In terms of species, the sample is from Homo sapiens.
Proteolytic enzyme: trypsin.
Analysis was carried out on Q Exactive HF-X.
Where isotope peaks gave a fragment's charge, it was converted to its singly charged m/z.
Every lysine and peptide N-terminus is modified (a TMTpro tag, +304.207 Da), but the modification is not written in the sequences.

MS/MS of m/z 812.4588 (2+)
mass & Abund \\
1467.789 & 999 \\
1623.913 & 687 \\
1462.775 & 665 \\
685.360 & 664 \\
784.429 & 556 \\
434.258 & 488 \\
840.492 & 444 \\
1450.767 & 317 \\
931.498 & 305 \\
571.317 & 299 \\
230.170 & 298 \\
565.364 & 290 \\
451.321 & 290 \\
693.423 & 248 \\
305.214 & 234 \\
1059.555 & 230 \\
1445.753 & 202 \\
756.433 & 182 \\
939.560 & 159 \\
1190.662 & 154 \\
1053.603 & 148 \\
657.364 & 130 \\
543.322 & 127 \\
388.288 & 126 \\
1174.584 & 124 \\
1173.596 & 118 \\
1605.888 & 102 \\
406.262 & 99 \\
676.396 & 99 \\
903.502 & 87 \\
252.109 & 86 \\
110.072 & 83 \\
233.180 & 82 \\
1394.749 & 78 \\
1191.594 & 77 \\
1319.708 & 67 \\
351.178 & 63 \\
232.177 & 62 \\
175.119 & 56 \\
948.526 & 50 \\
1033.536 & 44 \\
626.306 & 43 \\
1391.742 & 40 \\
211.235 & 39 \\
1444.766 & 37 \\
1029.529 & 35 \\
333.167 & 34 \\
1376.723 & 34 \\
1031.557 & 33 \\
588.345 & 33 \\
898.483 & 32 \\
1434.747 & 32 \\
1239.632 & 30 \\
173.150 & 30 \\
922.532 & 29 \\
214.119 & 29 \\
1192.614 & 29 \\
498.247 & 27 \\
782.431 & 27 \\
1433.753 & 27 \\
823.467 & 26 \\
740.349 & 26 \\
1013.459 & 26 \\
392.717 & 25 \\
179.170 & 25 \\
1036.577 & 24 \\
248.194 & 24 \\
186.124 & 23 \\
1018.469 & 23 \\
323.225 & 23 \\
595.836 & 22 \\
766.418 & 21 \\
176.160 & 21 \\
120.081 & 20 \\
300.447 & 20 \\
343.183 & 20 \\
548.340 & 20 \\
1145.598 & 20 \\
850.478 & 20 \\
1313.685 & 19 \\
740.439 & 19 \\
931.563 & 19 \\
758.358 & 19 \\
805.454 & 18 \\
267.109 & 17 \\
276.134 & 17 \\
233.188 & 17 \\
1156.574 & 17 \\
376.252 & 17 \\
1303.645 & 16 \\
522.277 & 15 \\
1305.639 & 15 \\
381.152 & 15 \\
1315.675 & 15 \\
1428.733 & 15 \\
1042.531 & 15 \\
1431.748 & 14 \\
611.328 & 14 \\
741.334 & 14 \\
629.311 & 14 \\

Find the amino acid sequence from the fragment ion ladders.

Since the precursor at m/z 812.4588 has charge 2+, its neutral mass is 1622.903 Da.

y-ion series, C-terminus onward, starting at 19.018 (water plus a proton):
y1 451.321: +432.303 = K(+304.21)
y2 565.364: +114.043 = N
y3 693.423: +128.059 = Q
y4 840.492: +147.069 = F
y5 939.560: +99.068 = V
y6 1053.603: +114.043 = N
y7 1190.662: +137.059 = H
Delta (MH+ - last y): 433.25 = E with the terminal +304.21

b series, reading in from the N-terminus, initial value a proton (1.007):
b1 434.258: +433.251 = E with the terminal +304.21
b2 571.317: +137.059 = H
b3 685.360: +114.043 = N
b4 784.429: +99.069 = V
b5 931.498: +147.069 = F
b6 1059.555: +128.057 = Q
b7 1173.596: +114.041 = N
Remaining mass between the last b ion and MH+ - H2O: 432.30 = K(+304.21)

Match: EHNVFQNK, calculated mass 1622.903 Da.

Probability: 99%
Fragment assignments:
| m/z | ion |
|---|---|
| 1623.91 | parent |
| 685.36 | b3 |
| 784.43 | b4 |
| 434.26 | b1 |
| 840.49 | y4 |
| 931.50 | b5 |
| 571.32 | b2 |
| 565.36 | y2 |
| 451.32 | y1 |
| 693.42 | y3 |
| 305.21 | cleaved tag |
| 1059.56 | b6 |
| 756.43 | a4 |
| 939.56 | y5 |
| 1190.66 | y7 |
| 1053.60 | y6 |
| 657.36 | a3 |
| 543.32 | a2 |
| 1173.60 | b7 |
| 406.26 | a1 |
| 676.40 | y3-17 |
| 903.50 | a5 |
| 252.11 | int. HN |
| 110.07 | imm(H) |
| 351.18 | int. HNV |
| 1031.56 | a6 |
| 922.53 | y5-17 |
| 214.12 | int. NV |
| 498.25 | int. HNVF |
| 823.47 | y4-17 |
| 392.72 | b4^2+ |
| 1036.58 | y6-17 |
| 186.12 | int. NV-28 |
| 595.84 | y7^2+ |
| 766.42 | b4-18 |
| 120.08 | imm(F) |
| 548.34 | y2-17 |
| 1145.60 | a7 |
| 276.13 | int. FQ |
| 1156.57 | b7-17 |
| 1042.53 | b6-17 |